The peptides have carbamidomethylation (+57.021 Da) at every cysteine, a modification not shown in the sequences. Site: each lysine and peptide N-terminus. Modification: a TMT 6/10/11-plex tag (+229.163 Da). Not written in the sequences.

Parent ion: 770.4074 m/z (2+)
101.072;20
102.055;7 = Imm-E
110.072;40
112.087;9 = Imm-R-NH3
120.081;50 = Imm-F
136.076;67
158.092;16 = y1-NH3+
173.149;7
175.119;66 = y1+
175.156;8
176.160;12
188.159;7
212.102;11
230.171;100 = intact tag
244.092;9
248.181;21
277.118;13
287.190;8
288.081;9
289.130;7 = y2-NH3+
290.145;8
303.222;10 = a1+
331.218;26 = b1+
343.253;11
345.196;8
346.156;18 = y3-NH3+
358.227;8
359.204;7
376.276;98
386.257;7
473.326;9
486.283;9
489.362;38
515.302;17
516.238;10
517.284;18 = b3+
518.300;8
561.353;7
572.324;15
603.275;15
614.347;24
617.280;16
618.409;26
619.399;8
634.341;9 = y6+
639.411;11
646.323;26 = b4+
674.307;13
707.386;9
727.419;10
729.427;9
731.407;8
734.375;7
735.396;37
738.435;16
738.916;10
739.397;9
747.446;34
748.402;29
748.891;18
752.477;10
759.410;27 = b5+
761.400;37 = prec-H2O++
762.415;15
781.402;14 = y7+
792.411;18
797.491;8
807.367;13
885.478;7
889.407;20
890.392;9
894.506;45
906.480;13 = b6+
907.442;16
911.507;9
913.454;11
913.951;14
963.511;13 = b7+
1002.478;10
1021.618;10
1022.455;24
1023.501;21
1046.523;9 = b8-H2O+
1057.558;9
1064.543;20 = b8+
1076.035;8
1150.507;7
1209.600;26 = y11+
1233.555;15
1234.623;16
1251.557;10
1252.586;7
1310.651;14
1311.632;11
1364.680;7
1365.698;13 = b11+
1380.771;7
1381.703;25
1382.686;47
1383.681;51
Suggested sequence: TGEEIFGTIGMR (0.99)
Chemical formula: C64[13C]4H111N16[15N]O21S | Precursor mass error: +2.4 ppm | Explained intensity: 29% | Precursor neutral mass: 1538.800 Da | Stretches of unproven order: G2-E3, I9-M11

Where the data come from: The sample material stems from Rattus norvegicus. The sample: material: adenohypophysis; multiplexed conditions: negative control and GnRH (gonadorelin) treated. Peptides were produced with trypsin as the protease. Peptides were fragmented with HCD and the spectra were recorded on Q Exactive HF.